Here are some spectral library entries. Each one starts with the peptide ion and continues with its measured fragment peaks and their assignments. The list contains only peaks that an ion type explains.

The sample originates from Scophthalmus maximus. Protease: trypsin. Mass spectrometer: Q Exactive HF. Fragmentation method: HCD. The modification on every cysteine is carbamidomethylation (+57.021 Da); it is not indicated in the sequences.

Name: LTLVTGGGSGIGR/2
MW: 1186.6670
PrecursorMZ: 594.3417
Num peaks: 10
175.119 33 y1
187.144 17 a2
197.129 17 b2-H2O
215.139 22 b2
310.212 39 b3-H2O
603.320 15 y7
660.343 50 y8
761.390 100 y9
860.458 40 y10
973.546 19 y11
Probability: 99%

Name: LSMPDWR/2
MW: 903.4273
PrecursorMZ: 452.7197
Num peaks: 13
173.128 23 a2
175.119 13 y1
183.113 6 b2-H2O
201.124 37 b2
287.142 22 y4²⁺
314.154 5 b3-H2O
352.664 5 y5²⁺
361.198 100 y2
476.226 6 y3
556.253 5 y4-NH3
573.278 80 y4
704.318 32 y5
791.349 50 y6
Probability: 99%